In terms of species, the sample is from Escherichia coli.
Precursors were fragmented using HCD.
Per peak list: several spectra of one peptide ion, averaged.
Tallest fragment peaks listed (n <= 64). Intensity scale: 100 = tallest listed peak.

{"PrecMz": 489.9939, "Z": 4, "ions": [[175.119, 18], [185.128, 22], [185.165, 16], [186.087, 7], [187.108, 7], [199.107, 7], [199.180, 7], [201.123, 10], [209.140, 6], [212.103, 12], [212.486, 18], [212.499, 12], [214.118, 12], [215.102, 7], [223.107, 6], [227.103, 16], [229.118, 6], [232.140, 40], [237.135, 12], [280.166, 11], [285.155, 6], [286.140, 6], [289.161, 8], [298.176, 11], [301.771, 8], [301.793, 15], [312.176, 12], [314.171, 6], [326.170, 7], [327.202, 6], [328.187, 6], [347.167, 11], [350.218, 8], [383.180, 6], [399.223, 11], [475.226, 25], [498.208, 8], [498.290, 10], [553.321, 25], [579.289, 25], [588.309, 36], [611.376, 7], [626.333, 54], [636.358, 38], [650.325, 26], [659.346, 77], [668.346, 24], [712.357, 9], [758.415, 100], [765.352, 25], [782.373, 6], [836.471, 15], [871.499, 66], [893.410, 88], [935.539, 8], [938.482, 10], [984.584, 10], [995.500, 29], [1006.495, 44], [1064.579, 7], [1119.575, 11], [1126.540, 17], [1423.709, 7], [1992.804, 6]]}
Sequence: H(+79.97)VINDADQIIVALQDGR
Confidence: 0.99
Intensity explained: 33%
Bonds covered: 9 of 16
Protein match: Serine endoprotease DegS (degS, P0AEE3)
Position in protein: 96-112
Organism: Escherichia coli
Order not fixed by the main ion series: H1-Q8
Assignments: 175.119: y1, 232.140: y2, 327.202: internal VIN, 347.167: y3, 475.226: y4, 588.309: y5, 659.346: y6, 758.415: y7, 871.499: y8, 984.584: y9